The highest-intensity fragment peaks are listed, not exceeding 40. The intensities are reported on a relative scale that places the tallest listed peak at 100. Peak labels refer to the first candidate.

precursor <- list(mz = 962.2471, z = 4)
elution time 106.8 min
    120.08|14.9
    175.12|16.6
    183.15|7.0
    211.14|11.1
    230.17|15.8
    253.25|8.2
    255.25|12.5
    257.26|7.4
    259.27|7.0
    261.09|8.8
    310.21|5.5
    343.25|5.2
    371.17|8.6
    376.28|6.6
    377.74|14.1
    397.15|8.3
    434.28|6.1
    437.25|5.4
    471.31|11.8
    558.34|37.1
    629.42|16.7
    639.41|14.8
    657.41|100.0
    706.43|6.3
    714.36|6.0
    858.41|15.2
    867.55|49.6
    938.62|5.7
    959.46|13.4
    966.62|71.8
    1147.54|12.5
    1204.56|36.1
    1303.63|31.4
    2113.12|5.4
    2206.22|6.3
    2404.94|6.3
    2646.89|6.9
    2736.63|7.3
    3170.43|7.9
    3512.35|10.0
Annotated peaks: 657.41 -> b(4), 966.62 -> b(7), 867.55 -> b(6), 558.34 -> b(3), 1204.56 -> y(11), 1303.63 -> y(12), 629.42 -> a(4), 175.12 -> y(1), 230.17 -> intact tag, 858.41 -> y(7), 120.08 -> imm. F, 639.41 -> b(4)-H2O, 959.46 -> y(8), 1147.54 -> y(10), 471.31 -> b(2), 211.14 -> int. PL, 261.09 -> int. ME, 183.15 -> int. PL-CO, 714.36 -> y(5), 938.62 -> a(7), 310.21 -> int. VPL, 437.25 -> y(3), 343.25 -> b(1)
Proposed sequence: [TMT6plex]-IQSVPLVIGQFMEMVDQNNGIVGSTTGSNYYVR
Match probability: 90%
Chemical formula: C166[13C]4H270N43[15N]O53S2; Explained intensity: 79%; Bond coverage: 14 of 32; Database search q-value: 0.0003; Precursor neutral mass: 3844.959 Da; Order not shown by the fragments: P5-L6, I8-I21, S24-T25, G27-S28, N29-Y30, Y31-V32

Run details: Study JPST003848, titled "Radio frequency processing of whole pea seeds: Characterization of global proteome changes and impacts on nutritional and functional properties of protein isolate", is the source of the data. Source species: Lathyrus oleraceus subsp. oleraceus. Conditions of this sample: material: seed protein isolate. The proteins were cleaved with trypsin. Acquisition instrument: Q Exactive.